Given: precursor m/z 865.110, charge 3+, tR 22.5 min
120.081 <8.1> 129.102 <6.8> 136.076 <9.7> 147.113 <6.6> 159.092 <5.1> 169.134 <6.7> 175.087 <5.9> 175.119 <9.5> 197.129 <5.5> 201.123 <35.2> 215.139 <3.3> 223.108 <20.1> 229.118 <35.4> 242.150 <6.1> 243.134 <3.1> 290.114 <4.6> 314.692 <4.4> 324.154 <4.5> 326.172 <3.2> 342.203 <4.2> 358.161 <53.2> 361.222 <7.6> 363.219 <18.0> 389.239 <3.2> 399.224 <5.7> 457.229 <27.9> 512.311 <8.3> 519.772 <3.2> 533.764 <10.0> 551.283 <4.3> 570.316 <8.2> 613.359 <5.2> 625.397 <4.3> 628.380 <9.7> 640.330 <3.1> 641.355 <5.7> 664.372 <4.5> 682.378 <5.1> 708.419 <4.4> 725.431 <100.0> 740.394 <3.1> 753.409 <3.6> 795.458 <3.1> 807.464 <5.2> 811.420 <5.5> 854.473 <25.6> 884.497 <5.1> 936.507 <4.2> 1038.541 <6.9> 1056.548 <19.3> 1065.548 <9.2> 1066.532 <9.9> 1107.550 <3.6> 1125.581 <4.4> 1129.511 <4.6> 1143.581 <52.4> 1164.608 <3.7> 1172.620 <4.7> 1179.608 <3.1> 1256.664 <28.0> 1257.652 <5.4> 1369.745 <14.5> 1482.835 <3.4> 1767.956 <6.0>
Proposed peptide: SYPVEVFHLEDIVEETGFILEK
Posterior probability: 0.90
Modified residues: none; Intensity explained: 11%; Bonds covered: 6 of 21; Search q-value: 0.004; Measured neutral mass: 2592.308 Da; Residues the ladder does not order: S1-I12, T16-I19, L20-E21
Peak assignments: 120.081 [imm F], 129.102 [y1-H2O], 136.076 [imm Y], 147.113 [y1], 223.108 [a2], 389.239 [y3], 807.464 [y7], 936.507 [y8], 1065.548 [y9], 1164.608 [y10]

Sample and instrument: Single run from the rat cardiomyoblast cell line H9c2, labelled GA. Recorded for this sample: strain: H9c2. Proteolysis was carried out with trypsin. The fragments were produced by HCD.